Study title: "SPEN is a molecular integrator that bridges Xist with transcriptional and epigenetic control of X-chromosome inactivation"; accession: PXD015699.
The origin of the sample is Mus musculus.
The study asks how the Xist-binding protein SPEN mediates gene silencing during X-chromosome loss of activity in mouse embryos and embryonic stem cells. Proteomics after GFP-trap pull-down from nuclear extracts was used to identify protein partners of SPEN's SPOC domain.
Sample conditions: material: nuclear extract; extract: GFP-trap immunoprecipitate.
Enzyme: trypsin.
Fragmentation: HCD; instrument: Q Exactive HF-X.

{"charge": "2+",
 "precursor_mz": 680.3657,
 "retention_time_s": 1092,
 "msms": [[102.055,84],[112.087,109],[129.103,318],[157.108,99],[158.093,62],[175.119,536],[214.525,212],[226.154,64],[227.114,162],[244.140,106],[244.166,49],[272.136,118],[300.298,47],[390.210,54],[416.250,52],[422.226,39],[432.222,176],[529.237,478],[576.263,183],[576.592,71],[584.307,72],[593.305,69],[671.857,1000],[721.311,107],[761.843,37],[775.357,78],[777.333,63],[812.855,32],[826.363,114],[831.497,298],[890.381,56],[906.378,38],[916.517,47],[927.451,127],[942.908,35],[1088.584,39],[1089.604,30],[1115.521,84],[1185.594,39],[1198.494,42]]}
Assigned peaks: y1 (175.119), y7 (831.497), y7^2+ (416.250), y10 (1088.584), b2 (272.136), b5 (529.237), b11 (1185.594), b11^2+ (593.305), y1-H2O (157.108), y1-NH3 (158.093), b11-H2O^2+ (584.307), a2 (244.140), parent-NH3^2+ (671.857), internal-KP (226.154), R-NH3 immonium (112.087)
What it could be:
1. RDAADKPRGFAR (confidence 90%)
Mods: none
Formula: C57H94N22O17
Theoretical neutral mass: 1358.7167 Da
Mass error: +0.1 ppm
Share of listed intensity explained: 58%
Backbone bonds with an ion: 3 of 11
Organism: Mus musculus